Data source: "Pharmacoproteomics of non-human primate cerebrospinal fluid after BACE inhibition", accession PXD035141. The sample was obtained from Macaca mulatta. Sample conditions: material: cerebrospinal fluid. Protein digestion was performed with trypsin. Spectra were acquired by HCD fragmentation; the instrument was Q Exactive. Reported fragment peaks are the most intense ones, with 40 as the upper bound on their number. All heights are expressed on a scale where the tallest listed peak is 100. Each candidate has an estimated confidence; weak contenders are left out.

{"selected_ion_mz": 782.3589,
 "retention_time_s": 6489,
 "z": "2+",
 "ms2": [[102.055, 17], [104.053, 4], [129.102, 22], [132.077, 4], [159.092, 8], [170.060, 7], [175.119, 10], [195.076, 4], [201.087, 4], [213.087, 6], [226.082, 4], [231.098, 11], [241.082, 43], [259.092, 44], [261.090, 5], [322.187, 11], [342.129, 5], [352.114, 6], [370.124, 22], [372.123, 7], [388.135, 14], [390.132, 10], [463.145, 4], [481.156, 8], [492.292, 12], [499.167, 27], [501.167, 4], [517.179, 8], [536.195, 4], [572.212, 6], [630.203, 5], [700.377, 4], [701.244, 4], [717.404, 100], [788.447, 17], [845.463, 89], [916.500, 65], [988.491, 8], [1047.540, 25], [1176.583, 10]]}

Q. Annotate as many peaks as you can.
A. 175.119 -> y1+ +R, 322.187 -> y2+ +F, 492.292 -> y4+ +GL, 717.404 -> y6+ +PQ, 788.447 -> y7+ +A, 845.463 -> y8+ +G, 916.500 -> y9+ +A, 1047.540 -> y10+ +M, 1176.583 -> y11+ +E, 259.092 -> b2+ +EE, 388.135 -> b3+ +E, 517.179 -> b4+ +E, 700.377 -> y6-NH3+, 241.082 -> b2-H2O+, 370.124 -> b3-H2O+, 499.167 -> b4-H2O+, 630.203 -> b5-H2O+, 701.244 -> b6-H2O+, 102.055 -> a1+, 231.098 -> a2+, 261.090 -> int. EM, 372.123 -> int. EEM-H2O, 390.132 -> int. EEM, 104.053 -> immonium M

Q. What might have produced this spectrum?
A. EEEEMAGAPQGLFR, probability 0.99

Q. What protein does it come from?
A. Chromogranin-A (CHGA, A0A5F7Z8Q1), residues 445 to 458; it is shared, with other genes numbering 1.

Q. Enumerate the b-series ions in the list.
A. b2, b3 and b4.